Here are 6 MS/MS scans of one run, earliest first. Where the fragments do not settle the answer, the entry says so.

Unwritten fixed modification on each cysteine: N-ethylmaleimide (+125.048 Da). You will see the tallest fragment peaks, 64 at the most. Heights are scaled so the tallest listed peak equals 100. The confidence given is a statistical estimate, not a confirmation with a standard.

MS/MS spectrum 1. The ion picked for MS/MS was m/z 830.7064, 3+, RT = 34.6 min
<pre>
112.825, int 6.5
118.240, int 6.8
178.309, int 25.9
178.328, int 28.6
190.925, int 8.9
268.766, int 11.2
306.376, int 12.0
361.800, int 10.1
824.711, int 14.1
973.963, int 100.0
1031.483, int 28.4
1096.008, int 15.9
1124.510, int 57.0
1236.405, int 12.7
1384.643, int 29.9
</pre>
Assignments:
m/z 1384.643: y13
m/z 973.963: y18^2
m/z 1031.483: y19^2
m/z 1096.008: y20^2
m/z 1124.510: y21^2
m/z 824.711: precursor-H2O^3
Rank 1: GGQGEDPTQVHPVQEGGENNGMPR, tentative
Measured neutral mass: 2489.097 Da

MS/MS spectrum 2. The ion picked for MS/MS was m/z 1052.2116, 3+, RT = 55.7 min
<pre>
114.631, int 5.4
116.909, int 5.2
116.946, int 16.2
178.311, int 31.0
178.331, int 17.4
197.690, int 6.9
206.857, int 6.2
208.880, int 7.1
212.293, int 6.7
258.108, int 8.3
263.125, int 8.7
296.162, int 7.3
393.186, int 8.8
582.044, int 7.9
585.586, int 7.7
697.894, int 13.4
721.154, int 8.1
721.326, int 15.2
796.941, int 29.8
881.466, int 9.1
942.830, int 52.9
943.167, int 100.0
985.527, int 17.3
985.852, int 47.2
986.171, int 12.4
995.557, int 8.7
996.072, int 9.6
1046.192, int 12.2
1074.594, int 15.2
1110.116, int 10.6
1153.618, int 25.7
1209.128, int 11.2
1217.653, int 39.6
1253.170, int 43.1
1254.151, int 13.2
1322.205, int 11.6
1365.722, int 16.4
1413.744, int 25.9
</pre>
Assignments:
m/z 697.894: y13^2
m/z 796.941: y15^2
m/z 995.557: y20^2
m/z 1074.594: y22^2
m/z 1110.116: y23^2
m/z 1153.618: y24^2
m/z 1217.653: y25^2
m/z 1253.170: y26^2
m/z 1413.744: y29^2
m/z 258.108: b3
m/z 721.326: b8
m/z 296.162: int PTP
m/z 393.186: int APSH
Rank 1: AEGAPSHAQSASAAAAALPTPPLTRPSSPSLSR, good
Bonds covered: 10 of 32
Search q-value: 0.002
Measured neutral mass: 3153.613 Da

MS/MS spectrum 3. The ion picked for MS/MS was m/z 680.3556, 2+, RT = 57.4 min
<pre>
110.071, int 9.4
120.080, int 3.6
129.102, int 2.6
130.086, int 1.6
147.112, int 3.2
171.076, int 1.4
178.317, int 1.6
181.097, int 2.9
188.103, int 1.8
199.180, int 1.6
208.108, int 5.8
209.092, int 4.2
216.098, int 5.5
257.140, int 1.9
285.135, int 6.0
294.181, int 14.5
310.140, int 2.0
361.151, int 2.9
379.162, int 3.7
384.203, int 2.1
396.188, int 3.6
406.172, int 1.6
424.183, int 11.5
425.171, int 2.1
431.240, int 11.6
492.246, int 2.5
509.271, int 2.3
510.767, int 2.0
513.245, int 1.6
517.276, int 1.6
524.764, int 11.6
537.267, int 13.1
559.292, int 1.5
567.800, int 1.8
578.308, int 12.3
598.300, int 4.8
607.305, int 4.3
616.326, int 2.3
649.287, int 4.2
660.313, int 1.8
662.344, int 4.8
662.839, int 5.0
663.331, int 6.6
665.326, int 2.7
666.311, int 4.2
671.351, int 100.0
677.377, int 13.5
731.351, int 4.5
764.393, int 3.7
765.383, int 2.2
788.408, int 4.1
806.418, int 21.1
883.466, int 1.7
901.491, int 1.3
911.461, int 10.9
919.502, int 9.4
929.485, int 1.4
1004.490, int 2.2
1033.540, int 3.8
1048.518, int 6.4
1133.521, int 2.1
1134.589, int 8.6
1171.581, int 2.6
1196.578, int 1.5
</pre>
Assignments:
m/z 147.112: y1
m/z 294.181: y2
m/z 431.240: y3
m/z 578.308: y4
m/z 677.377: y5
m/z 806.418: y6
m/z 919.502: y7
m/z 1033.540: y8
m/z 517.276: y8^2
m/z 1134.589: y9
m/z 567.800: y9^2
m/z 616.326: y10^2
m/z 607.305: b10^2
m/z 129.102: y1-H2O
m/z 130.086: y1-NH3
m/z 788.408: y6-H2O
m/z 901.491: y7-H2O
m/z 559.292: y9-NH3^2
m/z 208.108: b2-H2O
m/z 209.092: b2-NH3
m/z 310.140: b3-NH3
m/z 424.183: b4-NH3
m/z 537.267: b5-NH3
m/z 665.326: b6-H2O
m/z 666.311: b6-NH3
m/z 764.393: b7-H2O
m/z 765.383: b7-NH3
m/z 911.461: b8-H2O
m/z 1048.518: b9-H2O
m/z 524.764: b9-H2O^2
m/z 1196.578: b10-NH3
m/z 598.300: b10-H2O^2
m/z 671.351: precursor-H2O^2
m/z 188.103: int TN-CO
m/z 216.098: int TN
m/z 257.140: int FH-CO
m/z 285.135: int FH
m/z 384.203: int VFH
m/z 513.245: int EVFH
m/z 110.071: imm(H)
m/z 120.080: imm(F)
Rank 1: QPTNLEVFHFK, firm
Bonds covered: 10 of 10
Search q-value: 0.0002
Measured neutral mass: 1358.697 Da

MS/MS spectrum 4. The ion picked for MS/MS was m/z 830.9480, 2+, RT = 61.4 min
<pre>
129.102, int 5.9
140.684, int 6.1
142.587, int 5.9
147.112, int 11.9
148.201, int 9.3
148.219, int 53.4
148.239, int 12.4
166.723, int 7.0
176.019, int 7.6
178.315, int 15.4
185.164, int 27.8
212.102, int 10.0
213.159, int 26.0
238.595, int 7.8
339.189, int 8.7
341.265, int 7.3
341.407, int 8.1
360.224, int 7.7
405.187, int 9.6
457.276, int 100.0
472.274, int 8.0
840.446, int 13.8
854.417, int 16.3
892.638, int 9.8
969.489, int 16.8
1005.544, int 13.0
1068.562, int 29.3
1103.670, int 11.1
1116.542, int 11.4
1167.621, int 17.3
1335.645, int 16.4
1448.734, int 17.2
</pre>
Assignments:
m/z 147.112: y1
m/z 360.224: y3
m/z 457.276: y4
m/z 1005.544: y9
m/z 1335.645: y12
m/z 1448.734: y13
m/z 213.159: b2
m/z 129.102: y1-H2O
m/z 840.446: y8-H2O
m/z 185.164: a2
m/z 212.102: int PN
Rank 1: IVIDSQFNTSVPNVK, good
Bonds covered: 6 of 14
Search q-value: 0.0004
Measured neutral mass: 1659.881 Da

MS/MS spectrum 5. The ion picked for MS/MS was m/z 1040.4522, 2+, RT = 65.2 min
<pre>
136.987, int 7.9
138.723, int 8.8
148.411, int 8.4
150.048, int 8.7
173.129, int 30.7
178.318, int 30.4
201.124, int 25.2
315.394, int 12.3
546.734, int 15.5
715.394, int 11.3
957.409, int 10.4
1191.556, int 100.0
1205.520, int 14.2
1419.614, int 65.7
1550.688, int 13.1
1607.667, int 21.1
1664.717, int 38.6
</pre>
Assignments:
m/z 1191.556: y10
m/z 1419.614: y11
m/z 1607.667: y13
m/z 1664.717: y14
m/z 201.124: b2
m/z 173.129: a2
Rank 1: TVSQGGMCPDEAQDEIFK, good
Bonds covered: 5 of 17
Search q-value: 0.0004
Measured neutral mass: 2078.890 Da

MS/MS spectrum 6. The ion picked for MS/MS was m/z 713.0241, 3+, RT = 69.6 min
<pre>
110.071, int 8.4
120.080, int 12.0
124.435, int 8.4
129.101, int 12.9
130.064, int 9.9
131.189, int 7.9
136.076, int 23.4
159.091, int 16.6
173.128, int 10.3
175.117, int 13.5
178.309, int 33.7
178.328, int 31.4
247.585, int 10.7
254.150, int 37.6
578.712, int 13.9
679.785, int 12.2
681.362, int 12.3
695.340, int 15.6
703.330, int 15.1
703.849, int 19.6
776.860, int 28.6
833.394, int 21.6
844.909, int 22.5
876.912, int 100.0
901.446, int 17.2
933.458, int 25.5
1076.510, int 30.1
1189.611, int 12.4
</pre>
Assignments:
m/z 175.117: y1
m/z 1076.510: y9
m/z 1189.611: y10
m/z 703.330: y12^2
m/z 776.860: y13^2
m/z 833.394: y14^2
m/z 876.912: y15^2
m/z 933.458: y16^2
m/z 844.909: y15-CH4SO^2
m/z 254.150: b3-H2O
m/z 110.071: imm(H)
m/z 136.076: imm(Y)
Rank 1: ASLISLM[Oxidation]DTIDSTNAHYIR, good
Bonds covered: 8 of 18
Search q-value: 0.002
Measured neutral mass: 2136.050 Da

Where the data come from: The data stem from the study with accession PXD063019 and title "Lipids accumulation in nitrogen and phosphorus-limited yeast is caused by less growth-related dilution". Species in the dataset: Yarrowia lipolytica and Rhodotorula toruloides. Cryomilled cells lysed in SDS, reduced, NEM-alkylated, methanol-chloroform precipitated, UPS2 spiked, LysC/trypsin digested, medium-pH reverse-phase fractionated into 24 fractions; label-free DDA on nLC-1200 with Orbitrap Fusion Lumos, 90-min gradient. Sample conditions: strain: IFO0880; material: cells; method: label-free data-dependent acquisition, Orbitrap Fusion Lumos. enzyme=trypsin. For these spectra the fragmentation method was HCD.